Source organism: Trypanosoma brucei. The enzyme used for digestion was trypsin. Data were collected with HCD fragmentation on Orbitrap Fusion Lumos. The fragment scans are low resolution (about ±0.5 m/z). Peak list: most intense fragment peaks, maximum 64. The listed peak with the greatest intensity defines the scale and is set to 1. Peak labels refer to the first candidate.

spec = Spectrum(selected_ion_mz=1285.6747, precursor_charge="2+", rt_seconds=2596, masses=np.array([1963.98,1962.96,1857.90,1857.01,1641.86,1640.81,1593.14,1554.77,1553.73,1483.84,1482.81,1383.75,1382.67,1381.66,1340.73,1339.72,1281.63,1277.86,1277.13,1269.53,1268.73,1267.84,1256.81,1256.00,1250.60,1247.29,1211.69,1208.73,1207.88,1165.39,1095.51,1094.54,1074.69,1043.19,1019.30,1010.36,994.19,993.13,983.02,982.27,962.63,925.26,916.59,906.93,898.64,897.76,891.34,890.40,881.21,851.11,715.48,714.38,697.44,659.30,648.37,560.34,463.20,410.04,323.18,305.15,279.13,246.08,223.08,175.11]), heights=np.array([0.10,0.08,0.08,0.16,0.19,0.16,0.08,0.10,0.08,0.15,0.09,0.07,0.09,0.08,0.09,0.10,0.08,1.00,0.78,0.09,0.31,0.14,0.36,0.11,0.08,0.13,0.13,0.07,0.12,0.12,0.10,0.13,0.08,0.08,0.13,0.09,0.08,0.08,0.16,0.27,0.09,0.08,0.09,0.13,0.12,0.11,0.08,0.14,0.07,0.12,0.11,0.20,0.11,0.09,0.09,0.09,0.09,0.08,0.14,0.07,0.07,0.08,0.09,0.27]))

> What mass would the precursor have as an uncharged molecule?
Multiplying (m/z − 1.00728) by 2 gives a neutral mass of 2569.335 Da.

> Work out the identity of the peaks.
175.11 [y1] | 648.37 [b5] | 697.44 [y6-17] | 714.38 [y6] | 715.48 [y6 M+1] | 890.40 [b7] | 891.34 [b7 M+1] | 897.76 [y16^2+] | 916.59 [y8] | 1019.30 [y18^2+] | 1074.69 [b9] | 1165.39 [y20^2+] | 1211.69 [b10] | 1277.13 [parent-18^2+] | 1339.72 [b11] | 1340.73 [b11 M+1] | 1857.01 [b16] | 1857.90 [b16 M+1]

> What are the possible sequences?
LKYENELALHQSVESDVNGLRR (confident)